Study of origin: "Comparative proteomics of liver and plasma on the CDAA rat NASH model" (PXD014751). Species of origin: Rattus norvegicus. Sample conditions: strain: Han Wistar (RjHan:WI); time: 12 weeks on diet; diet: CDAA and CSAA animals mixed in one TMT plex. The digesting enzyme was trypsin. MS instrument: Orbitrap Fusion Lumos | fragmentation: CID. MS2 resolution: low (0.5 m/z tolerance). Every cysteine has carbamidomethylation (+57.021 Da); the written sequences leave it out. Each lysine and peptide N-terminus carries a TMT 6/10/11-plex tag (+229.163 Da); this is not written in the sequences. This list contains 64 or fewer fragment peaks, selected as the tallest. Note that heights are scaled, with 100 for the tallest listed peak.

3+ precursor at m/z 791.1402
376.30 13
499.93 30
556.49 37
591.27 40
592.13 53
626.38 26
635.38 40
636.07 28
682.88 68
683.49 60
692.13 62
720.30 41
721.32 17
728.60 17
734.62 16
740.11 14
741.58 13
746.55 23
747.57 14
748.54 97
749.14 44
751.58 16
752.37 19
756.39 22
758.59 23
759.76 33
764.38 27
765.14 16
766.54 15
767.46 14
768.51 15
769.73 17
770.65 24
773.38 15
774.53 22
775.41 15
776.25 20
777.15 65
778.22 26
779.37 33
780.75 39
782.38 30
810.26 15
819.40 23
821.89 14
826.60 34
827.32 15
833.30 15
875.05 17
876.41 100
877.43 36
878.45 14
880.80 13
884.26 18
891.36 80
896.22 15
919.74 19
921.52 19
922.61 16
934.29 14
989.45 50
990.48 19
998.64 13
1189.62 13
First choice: KGGILAIASLIGVEGGNSTR
Confidence in the match: 99%
Next best: none found
Modified residues: only the fixed ones | Molecular formula: C98[13C]8H185N27[15N]2O31 | Matched intensity: 49% | Backbone bonds with an ion: 11 of 19 | Neutral mass: 2370.399 Da
Identified fragments: {"499.93": "b6++", "556.49": "b7++", "591.27": "y6", "592.13": "b8++", "635.38": "b9++", "692.13": "b10++", "720.30": "y7", "721.32": "y7 iso1", "748.54": "b11++", "777.15": "b12++", "779.37": "y16++", "819.40": "y8", "826.60": "b13++", "876.41": "y9", "877.43": "y9 iso1", "891.36": "b14++", "919.74": "b15++", "989.45": "y10", "990.48": "y10 iso1", "998.64": "b6", "1189.62": "y12"}